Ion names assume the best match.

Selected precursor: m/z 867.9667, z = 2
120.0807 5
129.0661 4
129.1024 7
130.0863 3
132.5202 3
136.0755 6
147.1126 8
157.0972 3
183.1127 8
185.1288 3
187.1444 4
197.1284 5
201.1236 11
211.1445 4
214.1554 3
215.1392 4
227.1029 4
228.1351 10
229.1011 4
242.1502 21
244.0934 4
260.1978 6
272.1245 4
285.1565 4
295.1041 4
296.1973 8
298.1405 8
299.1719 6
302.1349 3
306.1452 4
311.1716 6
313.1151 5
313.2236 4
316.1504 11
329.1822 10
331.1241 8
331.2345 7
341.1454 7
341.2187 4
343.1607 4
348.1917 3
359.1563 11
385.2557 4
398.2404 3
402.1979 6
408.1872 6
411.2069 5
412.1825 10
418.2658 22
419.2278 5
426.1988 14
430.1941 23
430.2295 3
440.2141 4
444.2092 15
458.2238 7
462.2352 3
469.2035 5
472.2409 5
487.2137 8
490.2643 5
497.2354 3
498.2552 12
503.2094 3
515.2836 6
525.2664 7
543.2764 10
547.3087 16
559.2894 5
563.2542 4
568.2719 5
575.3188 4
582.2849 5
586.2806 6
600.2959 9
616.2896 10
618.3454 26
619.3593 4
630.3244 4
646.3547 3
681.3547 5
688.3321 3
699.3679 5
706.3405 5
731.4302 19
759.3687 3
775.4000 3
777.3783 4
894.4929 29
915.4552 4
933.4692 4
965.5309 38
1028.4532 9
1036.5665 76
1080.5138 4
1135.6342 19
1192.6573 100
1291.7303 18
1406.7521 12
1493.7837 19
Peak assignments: b2 = 129.0661 | y1-H2O = 129.1024 | y1-NH3 = 130.0863 | immonium Y = 136.0755 | y1 = 147.1126 | int(VG) = 157.0972 | int(IS-H2O) = 183.1127 | int(AI) = 185.1288 | int(IS) = 201.1236 | a3 = 214.1554 | int(GVA) = 228.1351 | b3 = 242.1502 | y2 = 260.1978 | int(DVG) = 272.1245 | int(ISD-H2O) = 298.1405 | int(GVAA) = 299.1719 | int(SDV) = 302.1349 | int(AAY) = 306.1452 | b4-H2O = 311.1716 | y3-H2O = 313.2236 | int(ISD) = 316.1504 | b4 = 329.1822 | y3 = 331.2345 | int(AYL) = 348.1917 | int(SDVG) = 359.1563 | y4 = 418.2658 | int(AAYL) = 419.2278 | b5-H2O = 426.1988 | b5 = 444.2092 | a6 = 515.2836 | b6-H2O = 525.2664 | b6 = 543.2764 | y5 = 547.3087 | b7-H2O = 582.2849 | b7 = 600.2959 | y6 = 618.3454 | b8-H2O = 681.3547 | b8 = 699.3679 | y7 = 731.4302 | y8 = 894.4929 | y9 = 965.5309 | y10 = 1036.5665 | y11 = 1135.6342 | y12 = 1192.6573 | y13 = 1291.7303 | y14 = 1406.7521 | y15 = 1493.7837
Suggested sequence: GAISDVGVAAYLAESALK (confidence 0.99)
PTMs: none; Formula: C77H127N19O26; Theoretical neutral mass: 1733.9200 Da; Bonds covered: 16 of 17; Neutral mass: 1733.919 Da

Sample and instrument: The digest was prepared with trypsin. Instrument = Orbitrap Exploris 480; fragmentation = HCD.